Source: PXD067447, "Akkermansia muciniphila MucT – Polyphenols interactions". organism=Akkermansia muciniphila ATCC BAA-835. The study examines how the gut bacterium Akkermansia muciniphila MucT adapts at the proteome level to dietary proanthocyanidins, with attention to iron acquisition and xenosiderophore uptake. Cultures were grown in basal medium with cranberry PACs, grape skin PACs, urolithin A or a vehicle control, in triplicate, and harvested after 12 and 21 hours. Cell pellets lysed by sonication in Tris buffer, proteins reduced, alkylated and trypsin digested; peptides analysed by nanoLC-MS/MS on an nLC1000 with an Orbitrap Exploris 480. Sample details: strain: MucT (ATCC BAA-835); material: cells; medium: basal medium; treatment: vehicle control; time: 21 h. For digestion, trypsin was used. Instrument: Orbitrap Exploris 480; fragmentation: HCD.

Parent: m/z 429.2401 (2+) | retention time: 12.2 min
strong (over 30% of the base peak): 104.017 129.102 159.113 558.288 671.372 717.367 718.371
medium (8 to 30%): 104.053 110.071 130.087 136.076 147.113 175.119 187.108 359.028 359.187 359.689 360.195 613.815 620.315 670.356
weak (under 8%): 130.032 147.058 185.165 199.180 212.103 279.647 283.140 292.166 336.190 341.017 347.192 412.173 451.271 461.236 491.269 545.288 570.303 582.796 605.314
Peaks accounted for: 129.10 [y1-H2O], 558.29 [y5], 159.11 [a2], 671.37 [y6], 187.11 [b2], 147.11 [y1], 130.09 [y1-NH3], 461.24 [y4], 279.65 [y5^2], 283.14 [internal PNA], 347.19 [y3], 336.19 [y6^2]
Interpretation: SVLPNAEK (0.99)
Modifications: none | Molecular formula: C37H64N10O13 | Theoretical neutral mass: 856.4654 Da | Explained intensity: 45% | Bonds covered: 5 of 7 | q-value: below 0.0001 | Observed mass: 856.466 Da | Residues whose order the peaks leave open: S1-V2, A6-E7